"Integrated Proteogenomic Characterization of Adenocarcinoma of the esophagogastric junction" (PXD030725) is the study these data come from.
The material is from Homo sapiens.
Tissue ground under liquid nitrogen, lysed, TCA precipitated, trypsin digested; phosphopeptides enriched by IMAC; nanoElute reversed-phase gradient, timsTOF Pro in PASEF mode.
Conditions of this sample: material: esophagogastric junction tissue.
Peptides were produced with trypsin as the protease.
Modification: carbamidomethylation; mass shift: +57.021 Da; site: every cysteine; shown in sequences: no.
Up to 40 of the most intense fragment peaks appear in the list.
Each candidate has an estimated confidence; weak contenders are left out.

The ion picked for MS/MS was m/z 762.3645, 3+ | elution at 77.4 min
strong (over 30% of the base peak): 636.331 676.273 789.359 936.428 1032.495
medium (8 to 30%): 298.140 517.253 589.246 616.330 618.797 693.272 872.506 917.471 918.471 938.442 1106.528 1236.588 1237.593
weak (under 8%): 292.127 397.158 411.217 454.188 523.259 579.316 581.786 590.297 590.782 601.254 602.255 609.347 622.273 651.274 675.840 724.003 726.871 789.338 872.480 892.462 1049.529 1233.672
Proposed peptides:
1. IPEAPAGPPSDFGLFLSDDDPK, probability 99%
Mods: none
Chemical formula: C104H153N23O35
Theoretical neutral mass: 2284.0899 Da
Mass error: -8.0 ppm
Share of listed intensity explained: 71%
Backbone bonds with an ion: 11 of 21
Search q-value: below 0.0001
Taxon: Homo sapiens
Precursor neutral mass: 2284.072 Da
Residues the ladder does not order: I1-A4, P5-A6, P8-S10, D18-K22
Interpreted peaks:
y6: 676.273
y7: 789.359
y8: 936.428
b7: 636.331
b11: 1032.495
b13+i: 1237.593
b13: 1236.588
y5: 589.246
int PEA: 298.140
b10+i: 918.471
b10: 917.471
y11-NH3(2+): 618.797
y10: 1106.528
b6: 579.316
y9: 1049.529
b4: 411.217